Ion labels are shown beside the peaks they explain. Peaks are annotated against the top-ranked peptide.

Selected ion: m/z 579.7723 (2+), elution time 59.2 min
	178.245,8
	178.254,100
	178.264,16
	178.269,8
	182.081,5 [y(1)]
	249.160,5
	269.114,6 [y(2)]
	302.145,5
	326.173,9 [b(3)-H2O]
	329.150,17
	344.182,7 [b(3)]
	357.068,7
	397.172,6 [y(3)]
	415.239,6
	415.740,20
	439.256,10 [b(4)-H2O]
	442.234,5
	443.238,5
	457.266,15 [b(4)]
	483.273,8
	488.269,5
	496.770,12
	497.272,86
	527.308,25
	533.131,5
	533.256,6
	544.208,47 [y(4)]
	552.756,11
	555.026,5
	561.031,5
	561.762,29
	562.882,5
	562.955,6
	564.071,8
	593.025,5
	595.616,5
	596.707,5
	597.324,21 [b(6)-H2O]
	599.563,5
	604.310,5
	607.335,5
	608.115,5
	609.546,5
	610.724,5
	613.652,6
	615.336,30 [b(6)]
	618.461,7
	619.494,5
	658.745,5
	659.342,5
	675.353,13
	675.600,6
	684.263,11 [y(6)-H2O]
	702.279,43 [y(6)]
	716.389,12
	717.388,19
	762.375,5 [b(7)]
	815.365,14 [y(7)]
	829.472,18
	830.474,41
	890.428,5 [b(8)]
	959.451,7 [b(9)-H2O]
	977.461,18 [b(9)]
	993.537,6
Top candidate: ETLLGTM[+15.9949]QSY
Est. probability: 99%
Not ruled out: none
PTMs: oxidation on M7
Formula: C49H79N11O19S
Theoretical neutral mass: 1157.5274 Da
Intensity explained: 30%
From protein: Peroxisome proliferator-activated receptor gamma coactivator-related protein 1 (PPRC1, Q5VV67)
Protein positions: 88-97
Taxon: Homo sapiens
Neutral mass: 1157.530 Da
Stretches of unproven order: E1-L3, G5-T6

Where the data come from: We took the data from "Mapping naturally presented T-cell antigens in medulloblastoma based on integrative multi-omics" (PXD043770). Sample species: Homo sapiens. Experimental condition: material: brain tumor tissue; clinical group: medulloblastoma; extract: HLA class I immunoprecipitation (W6/32). No protease digestion was performed before the peptides were measured. Mass spectrometer: Orbitrap Fusion Lumos. Fragmentation method: CID.